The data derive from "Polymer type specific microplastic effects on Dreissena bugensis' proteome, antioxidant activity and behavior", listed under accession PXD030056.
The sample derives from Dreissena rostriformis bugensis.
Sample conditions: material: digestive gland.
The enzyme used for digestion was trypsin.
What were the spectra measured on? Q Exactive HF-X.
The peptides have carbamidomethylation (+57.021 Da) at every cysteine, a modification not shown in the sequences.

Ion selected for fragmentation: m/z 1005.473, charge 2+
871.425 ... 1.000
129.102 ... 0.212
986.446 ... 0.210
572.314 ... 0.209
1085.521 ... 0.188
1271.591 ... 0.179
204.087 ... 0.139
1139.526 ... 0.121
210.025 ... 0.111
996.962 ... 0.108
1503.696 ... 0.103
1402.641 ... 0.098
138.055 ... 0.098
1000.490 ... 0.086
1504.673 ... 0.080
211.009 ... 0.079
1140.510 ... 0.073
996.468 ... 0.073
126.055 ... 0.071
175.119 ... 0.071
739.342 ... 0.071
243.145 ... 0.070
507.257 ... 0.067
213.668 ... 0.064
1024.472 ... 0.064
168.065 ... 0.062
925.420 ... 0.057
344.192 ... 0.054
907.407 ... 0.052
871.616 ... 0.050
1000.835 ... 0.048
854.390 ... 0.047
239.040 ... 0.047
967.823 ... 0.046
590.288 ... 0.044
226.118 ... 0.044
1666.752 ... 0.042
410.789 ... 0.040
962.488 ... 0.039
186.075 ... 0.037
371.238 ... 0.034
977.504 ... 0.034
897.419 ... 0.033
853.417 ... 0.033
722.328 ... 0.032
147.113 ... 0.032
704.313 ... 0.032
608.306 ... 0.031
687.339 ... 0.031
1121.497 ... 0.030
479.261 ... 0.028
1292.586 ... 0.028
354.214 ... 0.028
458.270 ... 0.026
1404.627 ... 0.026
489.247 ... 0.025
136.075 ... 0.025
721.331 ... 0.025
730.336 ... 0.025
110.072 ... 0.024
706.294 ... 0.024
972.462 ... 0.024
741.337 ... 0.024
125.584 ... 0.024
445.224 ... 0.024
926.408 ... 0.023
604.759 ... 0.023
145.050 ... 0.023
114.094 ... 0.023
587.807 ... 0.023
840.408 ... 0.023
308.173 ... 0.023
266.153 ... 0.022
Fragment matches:
175.119  y1 +R
371.238  y3 +PV
458.270  y4 +S
572.314  y5 +N
687.339  y6 +D
871.425  y8 +PS
986.446  y9 +D
1085.521  y10 +V
1271.591  y11 +W
1402.641  y12 +M
1503.696  y13 +T
1666.752  y14 +Y
243.145  b2 +KN
344.192  b3 +T
507.257  b4 +Y
608.306  b5 +T
739.342  b6 +M
925.420  b7 +W
1139.526  b9 +VD
354.214  y3-NH3
853.417  y8-H2O
854.390  y8-NH3
226.118  b2-NH3
489.247  b4-H2O
590.288  b5-H2O
721.331  b6-H2O
722.328  b6-NH3
907.407  b7-H2O
1121.497  b9-H2O
479.261  a4
996.468  precursor-H2O²⁺
996.962  precursor-NH3²⁺
136.075  imm. Y
Proposed peptides:
1) KNTYTMWVDPSDNSPVR (0.99)
Elemental formula: C87H132N24O29S; Explained intensity: 62%; Bonds covered: 13 of 16; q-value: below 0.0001; Protein: Counting factor associated protein D (DPMN_137614, A0A9D4JHU1); Protein positions: 159-175; Precursor neutral mass: 2008.931 Da